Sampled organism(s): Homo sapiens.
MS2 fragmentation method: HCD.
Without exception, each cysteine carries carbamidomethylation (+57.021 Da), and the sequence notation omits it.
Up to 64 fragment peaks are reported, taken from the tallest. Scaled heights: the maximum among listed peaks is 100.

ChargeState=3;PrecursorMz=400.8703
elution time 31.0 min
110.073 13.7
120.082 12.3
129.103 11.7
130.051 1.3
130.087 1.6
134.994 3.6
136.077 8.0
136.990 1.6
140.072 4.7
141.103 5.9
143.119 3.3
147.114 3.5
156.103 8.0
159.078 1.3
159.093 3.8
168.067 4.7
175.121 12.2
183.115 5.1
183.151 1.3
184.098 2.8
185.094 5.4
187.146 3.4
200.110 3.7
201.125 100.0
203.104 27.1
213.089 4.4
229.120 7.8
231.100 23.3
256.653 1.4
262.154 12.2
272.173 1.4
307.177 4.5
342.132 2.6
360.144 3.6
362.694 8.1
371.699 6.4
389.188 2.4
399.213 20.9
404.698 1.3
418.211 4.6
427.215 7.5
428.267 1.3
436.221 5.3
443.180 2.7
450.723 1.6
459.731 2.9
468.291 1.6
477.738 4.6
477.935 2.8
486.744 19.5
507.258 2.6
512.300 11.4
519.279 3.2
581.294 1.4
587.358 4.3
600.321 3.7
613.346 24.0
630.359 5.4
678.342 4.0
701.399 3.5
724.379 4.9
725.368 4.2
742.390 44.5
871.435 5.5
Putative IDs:
1. DITEETLHSR (secure)
PTMs: none; Error: +9.0 ppm; Bonds covered: 8 of 9; Organism: Homo sapiens
Ions assigned:
110.073 13.7 [imm(H)]
120.082 12.3 [?]
129.103 11.7 [?]
130.051 1.3 [?]
130.087 1.6 [?]
134.994 3.6 [?]
136.077 8.0 [?]
136.990 1.6 [?]
140.072 4.7 [?]
141.103 5.9 [?]
143.119 3.3 [?]
147.114 3.5 [?]
156.103 8.0 [?]
159.078 1.3 [?]
159.093 3.8 [?]
168.067 4.7 [?]
175.121 12.2 [y1]
183.115 5.1 [?]
183.151 1.3 [?]
184.098 2.8 [?]
185.094 5.4 [?]
187.146 3.4 [?]
200.110 3.7 [y3 2+]
201.125 100.0 [a2]
203.104 27.1 [int(TE-CO)]
213.089 4.4 [int(TE-H2O)]
229.120 7.8 [b2]
231.100 23.3 [int(TE)]
256.653 1.4 [y4 2+]
262.154 12.2 [y2]
272.173 1.4 [?]
307.177 4.5 [y5 2+]
342.132 2.6 [int(TEE-H2O)]
360.144 3.6 [int(TEE)]
362.694 8.1 [y6-H2O 2+]
371.699 6.4 [y6 2+]
389.188 2.4 [?]
399.213 20.9 [y3]
404.698 1.3 [?]
418.211 4.6 [?]
427.215 7.5 [y7-H2O 2+]
428.267 1.3 [?]
436.221 5.3 [y7 2+]
443.180 2.7 [?]
450.723 1.6 [?]
459.731 2.9 [?]
468.291 1.6 [?]
477.738 4.6 [y8-H2O 2+]
477.935 2.8 [?]
486.744 19.5 [y8 2+]
507.258 2.6 [?]
512.300 11.4 [y4]
519.279 3.2 [?]
581.294 1.4 [?]
587.358 4.3 [?]
600.321 3.7 [?]
613.346 24.0 [y5]
630.359 5.4 [?]
678.342 4.0 [?]
701.399 3.5 [?]
724.379 4.9 [y6-H2O]
725.368 4.2 [y6-NH3]
742.390 44.5 [y6]
871.435 5.5 [y7]